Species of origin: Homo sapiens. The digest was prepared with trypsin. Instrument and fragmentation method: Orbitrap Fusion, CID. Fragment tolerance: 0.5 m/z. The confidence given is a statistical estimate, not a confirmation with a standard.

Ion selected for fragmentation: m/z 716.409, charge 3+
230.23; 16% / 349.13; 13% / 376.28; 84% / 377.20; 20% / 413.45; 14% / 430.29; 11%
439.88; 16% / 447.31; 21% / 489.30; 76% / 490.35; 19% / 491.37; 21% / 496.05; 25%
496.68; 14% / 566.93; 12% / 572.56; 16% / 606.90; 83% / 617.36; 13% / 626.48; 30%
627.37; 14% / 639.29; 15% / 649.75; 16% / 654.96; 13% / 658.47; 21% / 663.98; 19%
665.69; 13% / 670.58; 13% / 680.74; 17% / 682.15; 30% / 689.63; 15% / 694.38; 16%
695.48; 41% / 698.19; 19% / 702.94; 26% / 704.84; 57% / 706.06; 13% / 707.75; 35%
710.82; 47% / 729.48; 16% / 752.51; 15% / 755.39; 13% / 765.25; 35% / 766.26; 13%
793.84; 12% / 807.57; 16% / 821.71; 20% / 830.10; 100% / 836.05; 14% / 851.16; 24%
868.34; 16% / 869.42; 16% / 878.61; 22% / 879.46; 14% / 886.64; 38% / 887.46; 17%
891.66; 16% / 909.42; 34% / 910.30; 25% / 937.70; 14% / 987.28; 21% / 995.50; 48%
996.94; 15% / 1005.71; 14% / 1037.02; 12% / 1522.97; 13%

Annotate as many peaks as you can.
  376.28 y1
  626.48 y3
  755.39 y4
  869.42 y5
  606.90 y8^2+
  430.29 b2
  878.61 b6
  830.10 b13^2+
  886.64 b14^2+
  752.51 b12-18^2+
  489.30 y2 or a3
  765.25 y11^2+ or b5
  710.82 parent-18^3+
  377.20 y1 M+1
  627.37 y3 M+1
  879.46 b6 M+1

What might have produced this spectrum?
[TMT6plex]-SISTFLGTLENEHLK[TMT6plex]
Assignment confidence: very strong, 99%

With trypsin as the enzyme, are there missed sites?
No site was missed.

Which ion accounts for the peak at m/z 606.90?
The annotation at m/z 606.90 is y8^2+, which stands for the last 8 residues (TLENEHLK), charge 2+.